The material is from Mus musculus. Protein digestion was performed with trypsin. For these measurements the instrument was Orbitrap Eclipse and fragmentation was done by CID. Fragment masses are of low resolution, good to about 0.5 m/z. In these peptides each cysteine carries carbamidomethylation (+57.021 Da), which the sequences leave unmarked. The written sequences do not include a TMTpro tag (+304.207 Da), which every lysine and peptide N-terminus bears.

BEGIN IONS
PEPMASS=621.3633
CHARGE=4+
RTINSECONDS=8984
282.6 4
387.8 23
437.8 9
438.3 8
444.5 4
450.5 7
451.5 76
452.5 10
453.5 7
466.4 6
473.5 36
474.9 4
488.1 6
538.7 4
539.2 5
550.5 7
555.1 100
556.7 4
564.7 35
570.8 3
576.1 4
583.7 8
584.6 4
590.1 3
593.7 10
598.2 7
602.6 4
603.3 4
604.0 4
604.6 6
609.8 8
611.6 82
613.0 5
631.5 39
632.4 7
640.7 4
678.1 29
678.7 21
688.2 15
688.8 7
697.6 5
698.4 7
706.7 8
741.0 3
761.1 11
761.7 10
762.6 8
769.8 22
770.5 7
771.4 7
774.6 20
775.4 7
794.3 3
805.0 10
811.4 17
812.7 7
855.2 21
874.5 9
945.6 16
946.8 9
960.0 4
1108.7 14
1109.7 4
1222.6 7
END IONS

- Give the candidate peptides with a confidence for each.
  {"LDDLLAYLPSSDTPLLK": "99%"}

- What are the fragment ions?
  387.8 y4^2; 451.5 y1; 452.5 y1 M+1; 473.5 b6^2; 555.1 b7^2; 564.7 y2; 611.6 b8^2; 631.5 y9^2; 688.2 y10^2; 769.8 y11^2; 774.6 y4; 775.4 y4 M+1; 855.2 b13^2; 874.5 b5; 945.6 b6; 960.0 b15^2; 1108.7 b7; 1109.7 b7 M+1

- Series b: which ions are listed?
  b5, b6, b7, b8, b13 and b15.